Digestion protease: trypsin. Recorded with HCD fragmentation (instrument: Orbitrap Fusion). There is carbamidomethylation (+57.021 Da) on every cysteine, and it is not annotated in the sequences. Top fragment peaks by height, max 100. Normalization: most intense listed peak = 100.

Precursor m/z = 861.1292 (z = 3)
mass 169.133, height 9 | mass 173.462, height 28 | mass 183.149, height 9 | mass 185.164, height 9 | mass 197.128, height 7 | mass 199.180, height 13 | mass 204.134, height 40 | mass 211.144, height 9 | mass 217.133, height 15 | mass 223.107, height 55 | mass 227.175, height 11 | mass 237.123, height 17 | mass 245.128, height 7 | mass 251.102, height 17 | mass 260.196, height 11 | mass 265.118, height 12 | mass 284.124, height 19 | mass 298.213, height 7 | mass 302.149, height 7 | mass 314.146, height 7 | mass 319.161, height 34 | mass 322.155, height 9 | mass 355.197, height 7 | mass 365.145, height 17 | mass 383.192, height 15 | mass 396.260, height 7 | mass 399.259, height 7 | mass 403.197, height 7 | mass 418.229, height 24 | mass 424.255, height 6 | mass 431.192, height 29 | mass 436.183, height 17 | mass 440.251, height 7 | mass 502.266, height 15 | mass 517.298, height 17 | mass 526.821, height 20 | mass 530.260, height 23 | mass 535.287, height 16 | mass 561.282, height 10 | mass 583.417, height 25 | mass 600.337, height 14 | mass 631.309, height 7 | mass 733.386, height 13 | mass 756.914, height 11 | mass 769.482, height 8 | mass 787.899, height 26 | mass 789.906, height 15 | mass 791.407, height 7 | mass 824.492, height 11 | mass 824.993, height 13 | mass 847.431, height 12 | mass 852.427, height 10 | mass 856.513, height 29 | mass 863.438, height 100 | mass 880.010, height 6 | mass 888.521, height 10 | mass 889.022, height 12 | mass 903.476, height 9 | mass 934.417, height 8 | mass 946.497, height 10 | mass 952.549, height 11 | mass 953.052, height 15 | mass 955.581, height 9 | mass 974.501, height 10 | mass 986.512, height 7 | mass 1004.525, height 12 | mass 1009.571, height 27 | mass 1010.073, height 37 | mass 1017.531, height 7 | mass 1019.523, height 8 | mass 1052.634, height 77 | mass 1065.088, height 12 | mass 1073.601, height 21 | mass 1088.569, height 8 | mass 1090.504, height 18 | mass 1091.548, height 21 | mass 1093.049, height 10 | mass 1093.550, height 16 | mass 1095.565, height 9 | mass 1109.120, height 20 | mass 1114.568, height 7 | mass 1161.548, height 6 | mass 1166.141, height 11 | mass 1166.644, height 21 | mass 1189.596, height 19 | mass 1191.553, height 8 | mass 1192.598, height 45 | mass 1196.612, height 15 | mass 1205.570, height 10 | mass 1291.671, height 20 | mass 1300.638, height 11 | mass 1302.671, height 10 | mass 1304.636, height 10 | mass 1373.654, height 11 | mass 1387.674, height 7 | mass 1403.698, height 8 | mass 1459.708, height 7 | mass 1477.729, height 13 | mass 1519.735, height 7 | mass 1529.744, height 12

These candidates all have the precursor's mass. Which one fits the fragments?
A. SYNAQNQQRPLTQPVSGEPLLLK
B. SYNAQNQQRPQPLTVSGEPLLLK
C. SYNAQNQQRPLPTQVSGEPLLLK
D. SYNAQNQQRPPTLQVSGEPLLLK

The answer is A. Matched fragment ions of the b and y series: 21 for A, 18 for B, 19 for C and 18 for D.

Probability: 0.99
Annotated peaks:
m/z 260.196: y2 +LK
m/z 583.417: y5 +PLL
m/z 769.482: y7 +GE
m/z 856.513: y8 +S
m/z 955.581: y9 +V
m/z 1052.634: y10 +P
m/z 526.821: y10(2+)
m/z 824.492: y15(2+)
m/z 888.521: y16(2+) +Q
m/z 952.549: y17(2+) +Q
m/z 1009.571: y18(2+) +N
m/z 1073.601: y19(2+) +Q
m/z 1109.120: y20(2+) +A
m/z 1166.141: y21(2+) +N
m/z 251.102: b2 +SY
m/z 365.145: b3 +N
m/z 436.183: b4 +A
m/z 1090.504: b9
m/z 1300.638: b11 +PL
m/z 1529.744: b13 +TQ
m/z 863.438: b15(2+) +PV
m/z 880.010: y16-NH3(2+)
m/z 1065.088: y19-NH3(2+)
m/z 223.107: a2
m/z 284.124: GEP internal
m/z 314.146: NAQ internal
m/z 440.251: PLTQ internal
m/z 824.993: y15(2+) isotope
m/z 889.022: y16(2+) isotope
m/z 953.052: y17(2+) isotope
m/z 1010.073: y18(2+) isotope
m/z 1166.644: y21(2+) isotope
Another precursor seems to contribute: FPGEVTSTDTGIVVDGK/2 at m/z 861.43, with y2 204.134, b2 245.128, b3 302.149, y3 319.161, y4 418.229, b4 431.192, y5 517.298, b5 530.260, b6 631.309, y9 903.476, b9 934.417, y10 1004.525, y12 1192.598, b12 1205.570, y13 1291.671, b13 1304.636, b14 1403.698, y15 1477.729